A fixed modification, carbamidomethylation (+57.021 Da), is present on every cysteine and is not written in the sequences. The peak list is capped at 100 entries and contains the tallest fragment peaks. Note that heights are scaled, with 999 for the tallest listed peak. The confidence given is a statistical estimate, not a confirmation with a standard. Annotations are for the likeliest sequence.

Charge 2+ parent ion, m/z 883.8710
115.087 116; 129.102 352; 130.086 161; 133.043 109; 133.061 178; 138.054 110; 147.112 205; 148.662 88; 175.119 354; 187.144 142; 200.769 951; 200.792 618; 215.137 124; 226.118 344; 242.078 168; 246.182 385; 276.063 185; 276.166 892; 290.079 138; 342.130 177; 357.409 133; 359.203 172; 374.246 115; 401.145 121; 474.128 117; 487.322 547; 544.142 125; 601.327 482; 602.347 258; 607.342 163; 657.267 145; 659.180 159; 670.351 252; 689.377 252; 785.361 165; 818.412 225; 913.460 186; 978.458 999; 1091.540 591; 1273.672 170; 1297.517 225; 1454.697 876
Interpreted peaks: {"147.11": "y1 +K", "246.18": "y2 +V", "374.25": "y3 +Q", "487.32": "y4 +L", "602.35": "y5 +D", "689.38": "y6 +S", "818.41": "y7 +E", "978.46": "y8 +C", "1091.54": "y9 +I", "276.06": "b2 +DC", "129.10": "y1-H2O", "130.09": "y1-NH3", "544.14": "b5-NH3", "659.18": "b6-NH3", "133.04": "C(cam) immonium"}
Likeliest peptide: DCGNNDICESDLQVK [99%]
Mods: only the fixed ones; Elemental formula: C68H111N21O30S2; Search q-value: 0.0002; Taxon: Apis mellifera; Observed mass: 1765.727 Da

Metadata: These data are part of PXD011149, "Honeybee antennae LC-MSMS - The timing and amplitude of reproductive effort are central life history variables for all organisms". Sample origin: Apis mellifera. Proteins were subjected to digestion with trypsin. These spectra were measured on Q Exactive.